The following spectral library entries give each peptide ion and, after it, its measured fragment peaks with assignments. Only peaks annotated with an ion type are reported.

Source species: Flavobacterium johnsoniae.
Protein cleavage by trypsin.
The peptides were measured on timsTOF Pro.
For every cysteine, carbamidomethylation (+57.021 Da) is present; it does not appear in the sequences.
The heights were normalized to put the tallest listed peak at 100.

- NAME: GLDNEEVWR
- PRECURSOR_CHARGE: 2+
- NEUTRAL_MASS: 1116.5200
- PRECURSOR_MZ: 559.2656
m/z I label
947.4241 100 y(7)
930.3981 32 y(7)-NH3
832.4001 39 y(6)
718.3597 17 y(5)
589.3106 97 y(4)
465.7018 9 y(7)-NH3++
460.2668 28 y(3)
408.1945 10 y(6)-NH3++
361.1970 45 y(2)
ID confidence: confident